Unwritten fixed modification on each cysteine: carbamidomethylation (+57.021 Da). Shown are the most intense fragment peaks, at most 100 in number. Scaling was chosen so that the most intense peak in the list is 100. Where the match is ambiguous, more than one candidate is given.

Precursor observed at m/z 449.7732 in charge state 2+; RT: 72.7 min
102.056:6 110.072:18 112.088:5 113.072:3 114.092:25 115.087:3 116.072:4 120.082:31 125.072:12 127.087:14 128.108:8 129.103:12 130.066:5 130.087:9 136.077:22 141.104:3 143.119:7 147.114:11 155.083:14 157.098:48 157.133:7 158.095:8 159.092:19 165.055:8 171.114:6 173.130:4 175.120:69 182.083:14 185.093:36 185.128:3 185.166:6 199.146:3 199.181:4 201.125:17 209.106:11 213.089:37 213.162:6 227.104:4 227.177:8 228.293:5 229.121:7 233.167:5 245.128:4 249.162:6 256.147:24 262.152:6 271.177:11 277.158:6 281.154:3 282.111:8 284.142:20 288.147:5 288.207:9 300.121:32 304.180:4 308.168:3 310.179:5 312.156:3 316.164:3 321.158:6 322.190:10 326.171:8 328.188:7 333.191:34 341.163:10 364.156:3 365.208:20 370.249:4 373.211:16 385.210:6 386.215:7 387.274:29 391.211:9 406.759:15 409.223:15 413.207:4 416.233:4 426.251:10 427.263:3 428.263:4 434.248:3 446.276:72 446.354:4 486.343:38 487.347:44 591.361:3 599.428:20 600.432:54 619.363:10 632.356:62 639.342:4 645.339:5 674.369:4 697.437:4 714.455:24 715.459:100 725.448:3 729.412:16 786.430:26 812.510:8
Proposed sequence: SPDLVVIR (confidence 0.99)
Mods: none | Formula: C40H71N11O12 | Monoisotopic mass: 897.5284 Da | Precursor error: +3.9 ppm | Intensity explained: 26% | Cleavages seen: 6 of 7 | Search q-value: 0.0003 | Protein match: Piwi-like protein Siwi (Siwi, A8D8P8) | Protein's organism: Bombyx mori | Stretches of unproven order: S1-P2
What each peak is: 175.12 is y1, 157.10 is a2, 486.34 is y4, 185.09 is b2, 300.12 is b3, 387.27 is y3, 714.46 is y6, 599.43 is y5, 271.18 is y2-NH3, 288.21 is y2, 158.10 is y1-NH3, 326.17 is internal PDL, 282.11 is b3-H2O, 328.19 is internal DLV, 385.21 is a4, 112.09 is imm(R-NH3), 413.21 is b4, 370.25 is y3-NH3

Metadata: The sample material stems from Bombyx mori. Experimental condition: material: whole animal; time: egg, freshly laid (white); stage: egg. The proteins were cleaved with trypsin. The measurements used Orbitrap Exploris 480 as the mass spectrometer and HCD for fragmentation.